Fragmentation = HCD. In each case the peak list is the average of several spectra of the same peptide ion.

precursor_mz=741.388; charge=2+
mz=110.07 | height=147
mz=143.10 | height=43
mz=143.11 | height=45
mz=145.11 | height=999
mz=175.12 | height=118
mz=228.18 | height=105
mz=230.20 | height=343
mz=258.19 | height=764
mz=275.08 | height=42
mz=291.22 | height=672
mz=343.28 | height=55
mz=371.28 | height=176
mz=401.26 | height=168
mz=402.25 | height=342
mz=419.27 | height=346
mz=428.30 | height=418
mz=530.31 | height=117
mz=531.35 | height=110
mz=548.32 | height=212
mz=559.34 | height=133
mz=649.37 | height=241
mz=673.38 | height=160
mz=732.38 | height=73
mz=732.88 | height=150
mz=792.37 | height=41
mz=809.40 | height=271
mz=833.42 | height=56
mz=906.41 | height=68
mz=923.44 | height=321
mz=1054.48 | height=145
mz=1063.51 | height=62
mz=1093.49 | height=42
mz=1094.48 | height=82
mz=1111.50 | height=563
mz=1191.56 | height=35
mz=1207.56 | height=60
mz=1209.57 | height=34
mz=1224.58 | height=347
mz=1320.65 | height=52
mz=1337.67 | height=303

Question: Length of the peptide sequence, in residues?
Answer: Number of residues: 10.

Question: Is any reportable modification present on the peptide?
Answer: Yes. On the peptide: an iTRAQ 4-plex tag on the N-terminus, carbamidomethylation on C6 and an iTRAQ 4-plex tag on K10.

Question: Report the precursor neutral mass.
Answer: M = (m/z − 1.00728) × 2 = 1480.761 Da.

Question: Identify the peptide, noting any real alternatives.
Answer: [+144.1021]-LIGMNC[+57.0215]TEQK[+144.1021] [99%]

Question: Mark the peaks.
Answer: 291.22 [y1], 419.27 [y2], 548.32 [y3], 649.37 [y4], 809.40 [y5], 923.44 [y6], 1054.48 [y7], 1111.50 [y8], 1224.58 [y9], 258.19 [b1], 371.28 [b2], 428.30 [b3], 559.34 [b4], 673.38 [b5], 833.42 [b6], 1063.51 [b8], 1191.56 [b9], 401.26 [y2-H2O], 402.25 [y2-NH3], 530.31 [y3-H2O], 792.37 [y5-NH3], 906.41 [y6-NH3], 1093.49 [y8-H2O], 1094.48 [y8-NH3], 1207.56 [y9-NH3], 230.20 [a1], 343.28 [a2], 531.35 [a4], 732.38 [p-H2O 2+], 732.88 [p-NH3 2+], 275.08 [int. NC[+57.0215]], 145.11 [intact tag]

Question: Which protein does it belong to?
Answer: Enolase (ENO, Q8IJN7), residues 79 to 88.

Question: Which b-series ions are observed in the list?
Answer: b1, b2, b3, b4, b5, b6, b8 and b9.

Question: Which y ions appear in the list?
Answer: y1, y2, y3, y4, y5, y6, y7, y8 and y9.